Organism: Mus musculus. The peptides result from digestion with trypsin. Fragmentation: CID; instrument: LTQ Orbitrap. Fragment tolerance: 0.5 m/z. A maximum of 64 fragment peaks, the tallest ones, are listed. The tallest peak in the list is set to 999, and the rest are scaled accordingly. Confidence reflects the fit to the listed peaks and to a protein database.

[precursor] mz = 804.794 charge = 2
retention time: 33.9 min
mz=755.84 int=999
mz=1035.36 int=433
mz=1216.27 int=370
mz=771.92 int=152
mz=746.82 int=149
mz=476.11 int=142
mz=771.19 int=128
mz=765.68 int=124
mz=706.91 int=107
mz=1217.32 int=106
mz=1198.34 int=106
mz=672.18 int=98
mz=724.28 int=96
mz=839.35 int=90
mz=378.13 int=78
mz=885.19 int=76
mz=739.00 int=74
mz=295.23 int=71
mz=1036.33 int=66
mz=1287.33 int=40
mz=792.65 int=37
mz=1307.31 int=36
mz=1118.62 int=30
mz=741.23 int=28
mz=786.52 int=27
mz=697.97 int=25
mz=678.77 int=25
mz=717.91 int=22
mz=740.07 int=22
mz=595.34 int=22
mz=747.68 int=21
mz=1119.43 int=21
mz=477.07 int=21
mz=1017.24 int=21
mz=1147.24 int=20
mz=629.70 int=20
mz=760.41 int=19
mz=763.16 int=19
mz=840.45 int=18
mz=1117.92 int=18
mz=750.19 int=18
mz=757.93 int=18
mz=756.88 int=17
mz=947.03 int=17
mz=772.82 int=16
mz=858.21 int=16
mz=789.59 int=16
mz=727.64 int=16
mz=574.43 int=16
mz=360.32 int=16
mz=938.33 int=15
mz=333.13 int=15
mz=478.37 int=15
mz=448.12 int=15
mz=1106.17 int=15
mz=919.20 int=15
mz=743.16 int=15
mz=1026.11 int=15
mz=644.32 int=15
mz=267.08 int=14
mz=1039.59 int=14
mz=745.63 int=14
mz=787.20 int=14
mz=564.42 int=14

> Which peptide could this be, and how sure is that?
GPS[+79.9663]AT[+79.9663]PVDC[+57.0215]SLC[+57.0215]GK - very high, 99%

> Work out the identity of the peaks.
* 724.28 = y6
* 839.35 = y7 +D
* 1035.36 = y9 +PV
* 1216.27 = y10 +T[+79.9663]
* 1287.33 = y11 +A
* 885.19 = b8
* 1118.62 = y10-98
* 1198.34 = y10-18
* 595.34 = y11-98^2+
* 678.77 = y12-98^2+
* 295.23 = b4-98
* 476.11 = b5-98
* 672.18 = b7-98
* 787.20 = b8-98
* 1147.24 = b11-98
* 1307.31 = b12-98
* 755.84 = parent-98^2+
* 840.45 = y7 M+1
* 1036.33 = y9 M+1
* 1119.43 = y10-98 M+1
* 1217.32 = y10 M+1

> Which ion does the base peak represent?
What appears at m/z 755.84 is parent-98^2+, namely the whole peptide after loss of phosphoric acid.

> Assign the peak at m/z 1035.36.
m/z: 1035.36 | Ion: y9 | Description: the last 9 residues (PVDCSLCGK), charge 1+

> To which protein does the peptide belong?
Speedy protein A (Spdya, Q5IBH7), residues 219 to 232.

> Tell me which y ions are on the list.
y6, y7, y9, y10 and y11.